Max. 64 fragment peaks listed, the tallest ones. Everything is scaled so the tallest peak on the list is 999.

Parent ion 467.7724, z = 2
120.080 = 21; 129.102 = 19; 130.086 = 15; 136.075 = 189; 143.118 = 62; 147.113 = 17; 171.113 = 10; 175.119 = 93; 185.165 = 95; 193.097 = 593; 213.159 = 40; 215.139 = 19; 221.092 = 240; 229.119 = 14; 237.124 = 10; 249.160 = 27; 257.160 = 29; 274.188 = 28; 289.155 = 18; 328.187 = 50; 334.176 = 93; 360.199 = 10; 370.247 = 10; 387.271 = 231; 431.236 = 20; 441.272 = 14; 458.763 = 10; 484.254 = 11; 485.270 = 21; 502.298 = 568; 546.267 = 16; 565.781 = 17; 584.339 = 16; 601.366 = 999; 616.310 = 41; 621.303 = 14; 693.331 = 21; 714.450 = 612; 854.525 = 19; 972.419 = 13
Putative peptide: GYIVDLVR (confidence 99%)
Modified residues: none; Mass error: +2.0 ppm; Bond coverage: 6 of 7; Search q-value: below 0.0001; Measured neutral mass: 933.530 Da
Peak labels:
m/z 175.119: y1
m/z 274.188: y2
m/z 387.271: y3
m/z 502.298: y4
m/z 601.366: y5
m/z 714.450: y6
m/z 221.092: b2
m/z 334.176: b3
m/z 257.160: y2-NH3
m/z 370.247: y3-NH3
m/z 485.270: y4-NH3
m/z 584.339: y5-NH3
m/z 193.097: a2
m/z 458.763: precursor-H2O^2
m/z 185.165: internal-IV-CO
m/z 213.159: internal-IV
m/z 229.119: internal-DL
m/z 328.187: internal-IVD
m/z 441.272: internal-IVDL
m/z 136.075: imm(Y)

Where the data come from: The sample was obtained from Akkermansia muciniphila ATCC BAA-835. Sample details: strain: MucT (ATCC BAA-835); material: cells; medium: basal medium; treatment: vehicle control; time: 12 h. The sample was digested using trypsin. Data were collected with HCD fragmentation on Orbitrap Exploris 480.